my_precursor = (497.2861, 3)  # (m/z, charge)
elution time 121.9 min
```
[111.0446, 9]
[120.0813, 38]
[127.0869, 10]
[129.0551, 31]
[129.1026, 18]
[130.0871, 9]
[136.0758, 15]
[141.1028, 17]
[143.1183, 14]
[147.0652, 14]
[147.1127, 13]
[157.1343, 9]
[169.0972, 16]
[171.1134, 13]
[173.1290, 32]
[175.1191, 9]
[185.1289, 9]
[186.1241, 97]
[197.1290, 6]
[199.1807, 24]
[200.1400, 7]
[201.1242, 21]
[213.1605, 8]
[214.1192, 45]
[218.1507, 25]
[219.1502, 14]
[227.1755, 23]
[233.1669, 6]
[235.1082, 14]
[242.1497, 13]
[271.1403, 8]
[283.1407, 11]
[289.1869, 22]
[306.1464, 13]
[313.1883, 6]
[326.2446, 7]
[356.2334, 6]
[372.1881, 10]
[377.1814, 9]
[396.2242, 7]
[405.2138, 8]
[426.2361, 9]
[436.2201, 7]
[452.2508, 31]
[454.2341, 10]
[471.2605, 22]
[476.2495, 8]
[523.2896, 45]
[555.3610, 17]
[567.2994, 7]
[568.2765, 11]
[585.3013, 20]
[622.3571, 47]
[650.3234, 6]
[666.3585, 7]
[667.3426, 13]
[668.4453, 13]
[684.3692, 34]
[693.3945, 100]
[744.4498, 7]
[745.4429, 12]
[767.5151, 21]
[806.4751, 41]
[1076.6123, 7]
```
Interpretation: NVSLGNVLAVAYAAK
ID confidence: 99%
Elemental formula: C67H112N18O20; Mass error: +4.3 ppm; Intensity explained: 68%; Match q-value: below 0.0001; Observed mass: 1488.836 Da
Assignments: 693.3945 (y7); 186.1241 (a2); 622.3571 (y6); 214.1192 (b2); 523.2896 (y5); 806.4751 (y8); 684.3692 (b7); 452.2508 (y4); 218.1507 (y2); 289.1869 (y3); 471.2605 (b5); 201.1242 (y2-NH3); 585.3013 (b6); 129.1026 (y1-H2O); 136.0758 (immonium Y); 235.1082 (int(AY)); 143.1183 (int(LG-CO)); 667.3426 (b7-NH3); 171.1134 (int(LG)); 306.1464 (int(AYA)); 242.1497 (int(AVA)); 147.1127 (y1); 283.1407 (b3-H2O); 568.2765 (b6-NH3); 454.2341 (b5-NH3); 372.1881 (int(SLGN)); 377.1814 (int(AYAA)); 185.1289 (int(LA)); 130.0871 (y1-NH3); 157.1343 (int(LA-CO)); 405.2138 (int(AVAY)); 271.1403 (int(GNV)); 213.1605 (int(VL)); 396.2242 (b4-H2O); 1076.6123 (y11); 666.3585 (b7-H2O); 200.1400 (y2-H2O)

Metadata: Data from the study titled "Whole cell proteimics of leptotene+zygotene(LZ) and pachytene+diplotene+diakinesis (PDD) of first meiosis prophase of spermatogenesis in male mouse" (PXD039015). Derived from Mus musculus. Digestion protease: trypsin. Acquisition details: instrument Q Exactive Plus, fragmentation HCD.